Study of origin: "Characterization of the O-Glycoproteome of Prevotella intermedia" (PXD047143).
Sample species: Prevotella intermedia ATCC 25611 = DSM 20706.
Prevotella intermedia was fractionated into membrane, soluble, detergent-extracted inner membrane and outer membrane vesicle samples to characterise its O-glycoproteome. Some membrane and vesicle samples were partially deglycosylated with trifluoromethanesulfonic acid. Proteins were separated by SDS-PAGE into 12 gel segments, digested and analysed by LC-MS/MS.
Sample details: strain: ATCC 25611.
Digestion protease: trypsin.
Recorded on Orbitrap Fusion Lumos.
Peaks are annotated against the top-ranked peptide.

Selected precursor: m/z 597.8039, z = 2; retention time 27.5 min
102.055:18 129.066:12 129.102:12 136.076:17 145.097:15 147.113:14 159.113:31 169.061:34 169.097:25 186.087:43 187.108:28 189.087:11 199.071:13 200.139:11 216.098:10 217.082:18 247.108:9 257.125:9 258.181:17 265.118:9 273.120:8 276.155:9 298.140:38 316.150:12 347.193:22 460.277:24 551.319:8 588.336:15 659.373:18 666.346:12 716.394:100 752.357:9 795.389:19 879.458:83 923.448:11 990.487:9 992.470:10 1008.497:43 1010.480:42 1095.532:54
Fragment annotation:
y1	147.113
y2	276.155
y3	347.193
y4	460.277
y5	588.336
y6	659.373
y7	716.394
y8	879.458
y9	1008.497
y10	1095.532
b2	187.108
b3	316.150
y1-18	129.102
y9-18	990.487
b2-18	169.097
b3-18	298.140
a2	159.113
internal GA	129.066
internal SE-28	189.087
internal SE-18	199.071
internal SE	217.082
internal GAQ	257.125
imm E	102.055
imm Y	136.076
Rank 1: VSEYGAQLAEK
Certainty: near certain
Modified residues: none | Error: +0.4 ppm | Backbone bonds with an ion: 10 of 10 | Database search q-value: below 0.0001 | Source protein: Small ribosomal subunit protein uS4 (rpsD, A0A0H5BM77)